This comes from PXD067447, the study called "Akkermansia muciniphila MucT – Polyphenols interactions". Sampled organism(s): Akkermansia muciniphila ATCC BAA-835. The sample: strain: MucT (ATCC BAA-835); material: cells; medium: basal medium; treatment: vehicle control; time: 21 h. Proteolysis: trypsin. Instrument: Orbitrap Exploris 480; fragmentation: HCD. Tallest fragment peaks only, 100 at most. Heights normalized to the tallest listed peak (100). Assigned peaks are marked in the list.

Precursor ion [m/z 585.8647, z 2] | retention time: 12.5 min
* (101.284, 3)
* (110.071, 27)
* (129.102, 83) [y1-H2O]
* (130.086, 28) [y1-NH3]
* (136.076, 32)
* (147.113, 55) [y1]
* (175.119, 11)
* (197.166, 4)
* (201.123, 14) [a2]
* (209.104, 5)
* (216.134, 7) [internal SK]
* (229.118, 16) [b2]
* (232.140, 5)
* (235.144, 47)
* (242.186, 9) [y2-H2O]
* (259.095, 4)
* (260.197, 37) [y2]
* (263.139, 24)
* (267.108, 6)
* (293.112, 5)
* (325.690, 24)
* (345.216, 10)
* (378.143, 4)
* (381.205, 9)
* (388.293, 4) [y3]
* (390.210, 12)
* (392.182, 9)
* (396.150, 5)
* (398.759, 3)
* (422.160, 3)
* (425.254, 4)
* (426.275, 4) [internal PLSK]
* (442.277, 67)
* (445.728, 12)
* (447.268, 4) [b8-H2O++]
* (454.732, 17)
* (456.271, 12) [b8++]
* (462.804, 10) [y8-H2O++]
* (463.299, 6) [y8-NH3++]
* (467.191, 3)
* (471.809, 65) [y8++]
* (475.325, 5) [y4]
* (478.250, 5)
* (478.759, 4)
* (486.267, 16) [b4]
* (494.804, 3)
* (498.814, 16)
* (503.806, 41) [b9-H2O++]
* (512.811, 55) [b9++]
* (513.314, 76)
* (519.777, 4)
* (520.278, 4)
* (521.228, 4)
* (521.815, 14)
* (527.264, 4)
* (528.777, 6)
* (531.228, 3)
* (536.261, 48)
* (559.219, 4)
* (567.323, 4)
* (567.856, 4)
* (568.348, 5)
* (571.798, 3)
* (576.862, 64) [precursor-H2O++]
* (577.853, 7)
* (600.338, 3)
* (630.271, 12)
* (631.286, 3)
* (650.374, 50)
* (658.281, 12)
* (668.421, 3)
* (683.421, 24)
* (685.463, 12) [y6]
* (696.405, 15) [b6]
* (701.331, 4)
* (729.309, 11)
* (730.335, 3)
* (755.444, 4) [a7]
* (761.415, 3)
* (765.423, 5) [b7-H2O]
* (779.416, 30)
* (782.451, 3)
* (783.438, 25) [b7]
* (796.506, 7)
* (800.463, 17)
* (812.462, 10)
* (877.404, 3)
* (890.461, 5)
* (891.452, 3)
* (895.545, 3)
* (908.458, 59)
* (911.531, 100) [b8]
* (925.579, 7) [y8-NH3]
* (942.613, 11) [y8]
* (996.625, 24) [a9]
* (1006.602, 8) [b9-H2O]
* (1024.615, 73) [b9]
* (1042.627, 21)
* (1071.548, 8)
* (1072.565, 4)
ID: VETRPLSKLK - 99%
Mods: none; Monoisotopic mass: 1169.7132 Da; Precursor error: +1.4 ppm; Cleavages seen: 6 of 9; Protein: Small ribosomal subunit protein uS17 (rpsQ, B2UMT0); Location: 71-80; Order not fixed by the main ion series: V1-E2, T3-R4, P5-L6